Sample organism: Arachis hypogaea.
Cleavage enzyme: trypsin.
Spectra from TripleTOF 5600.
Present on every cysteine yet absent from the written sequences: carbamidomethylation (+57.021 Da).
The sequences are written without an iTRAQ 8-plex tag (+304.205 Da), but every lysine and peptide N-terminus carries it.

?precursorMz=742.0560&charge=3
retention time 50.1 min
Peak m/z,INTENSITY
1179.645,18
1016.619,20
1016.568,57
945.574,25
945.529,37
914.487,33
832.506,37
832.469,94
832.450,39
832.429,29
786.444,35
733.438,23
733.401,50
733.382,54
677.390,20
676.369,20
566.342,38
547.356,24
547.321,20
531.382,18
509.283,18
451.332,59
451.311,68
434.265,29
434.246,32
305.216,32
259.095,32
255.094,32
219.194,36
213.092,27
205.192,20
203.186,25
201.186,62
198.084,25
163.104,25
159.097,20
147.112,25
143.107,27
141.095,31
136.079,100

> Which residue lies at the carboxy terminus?
K = lysine.

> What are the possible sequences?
{"ELEGVIAYMQGYDK": 0.99}

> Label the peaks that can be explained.
451.311,y1
566.342,y2
676.369,b3
733.401,b4
786.444,y4
832.469,b5
914.487,y5
945.574,b6
1179.645,b8

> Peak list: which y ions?
y1, y2, y4 and y5.

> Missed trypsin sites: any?
No, none.

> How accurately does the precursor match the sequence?
Calc. m/z 742.0642, error -11.0 ppm.

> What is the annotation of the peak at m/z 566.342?
The peak at m/z 566.342 is y2: the last 2 residues (DK), charge 1+.